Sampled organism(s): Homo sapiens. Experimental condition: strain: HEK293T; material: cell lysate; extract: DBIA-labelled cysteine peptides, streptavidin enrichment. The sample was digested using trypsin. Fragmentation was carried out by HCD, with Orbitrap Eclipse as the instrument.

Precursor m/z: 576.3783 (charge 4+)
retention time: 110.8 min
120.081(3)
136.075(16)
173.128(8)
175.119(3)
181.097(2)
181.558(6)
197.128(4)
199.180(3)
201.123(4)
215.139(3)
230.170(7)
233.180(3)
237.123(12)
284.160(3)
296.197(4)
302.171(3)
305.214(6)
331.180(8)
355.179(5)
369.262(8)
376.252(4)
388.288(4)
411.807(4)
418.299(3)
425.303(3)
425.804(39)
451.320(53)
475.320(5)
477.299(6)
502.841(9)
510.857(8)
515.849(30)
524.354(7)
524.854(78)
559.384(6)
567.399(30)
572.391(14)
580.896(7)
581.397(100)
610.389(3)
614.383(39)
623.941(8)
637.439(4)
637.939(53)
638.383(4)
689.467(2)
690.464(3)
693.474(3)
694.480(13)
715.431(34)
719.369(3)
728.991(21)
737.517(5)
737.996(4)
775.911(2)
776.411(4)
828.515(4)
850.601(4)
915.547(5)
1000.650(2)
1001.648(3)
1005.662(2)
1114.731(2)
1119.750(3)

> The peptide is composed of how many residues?
It contains 12 residues.

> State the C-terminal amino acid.
K = lysine.

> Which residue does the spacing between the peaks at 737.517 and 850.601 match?
Difference 113.084, in line with leucine or isoleucine (L/I) (residue mass 113.084).

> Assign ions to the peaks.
{"immonium Y": 136.075, "int(LS-CO)": 173.128, "int(TI-H2O)": 197.128, "int(LS)": 201.123, "int(TI)": 215.139, "int(SIT-H2O)": 284.160, "int(SIT)": 302.171, "tag ion": 305.214, "b1²⁺": 369.262, "b2²⁺": 425.804, "y1": 451.320, "b4-H2O²⁺": 515.849, "b4²⁺": 524.854, "b5-H2O²⁺": 572.391, "b5²⁺": 581.397, "y2": 614.383, "b6²⁺": 637.939, "b7²⁺": 694.480, "y3": 715.431, "b8-H2O²⁺": 728.991, "b1": 737.517, "b8²⁺": 737.996, "y4": 828.515, "b2": 850.601, "y5": 915.547}

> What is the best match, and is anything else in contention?
[TMTpro]-K[TMTpro]IPTIILSITYK[TMTpro]
Confidence: 0.99

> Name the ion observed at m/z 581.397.
The ion b5²⁺ accounts for m/z 581.397: the first 5 residues (KIPTI), charge 2+.

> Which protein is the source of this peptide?
Ankyrin repeat and SAM domain-containing protein 1A (ANKS1A, Q92625), residues 977 to 988.